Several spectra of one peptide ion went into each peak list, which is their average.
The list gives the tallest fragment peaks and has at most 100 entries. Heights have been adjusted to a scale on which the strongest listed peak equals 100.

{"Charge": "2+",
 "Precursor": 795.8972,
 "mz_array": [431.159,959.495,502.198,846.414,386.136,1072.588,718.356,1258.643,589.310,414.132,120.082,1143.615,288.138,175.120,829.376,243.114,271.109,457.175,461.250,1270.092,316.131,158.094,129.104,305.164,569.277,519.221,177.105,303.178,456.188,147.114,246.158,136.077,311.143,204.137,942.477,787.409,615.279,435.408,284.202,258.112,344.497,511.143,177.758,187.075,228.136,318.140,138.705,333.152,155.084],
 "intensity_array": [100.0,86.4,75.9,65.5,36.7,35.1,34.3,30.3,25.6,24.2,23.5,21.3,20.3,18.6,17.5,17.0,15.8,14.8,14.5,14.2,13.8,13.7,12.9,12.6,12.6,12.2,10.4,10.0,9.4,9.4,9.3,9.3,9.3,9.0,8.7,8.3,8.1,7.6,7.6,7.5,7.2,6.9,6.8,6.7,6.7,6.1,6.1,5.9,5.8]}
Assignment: (cam)-QFDALLQEQSAQR (0.98)
Modified residues: carbamidomethylation on the N-terminus
Chemical formula: C67H107N21O24
Calculated monoisotopic mass: 1589.7798 Da
Intensity explained: 68%
Backbone bonds with an ion: 10 of 12
Order taken from the database: Q1-F2, S10-A11
Matched peaks:
431.159 → b3-17
959.495 → y8
502.198 → b4-17
846.414 → y7
1072.588 → y9
718.356 → y6
1258.643 → y11
589.310 → y5
120.082 → F immonium
1143.615 → y10
175.120 → y1
829.376 → y7-17
461.250 → y4
316.131 → b2-17
158.094 → a1
305.164 → a2
519.221 → b4
303.178 → y2
942.477 → y8-17
615.279 → b5-17
258.112 → internal-QE
187.075 → internal-DA
333.152 → b2

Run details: Source organism: Escherichia coli. Dissociation method: HCD.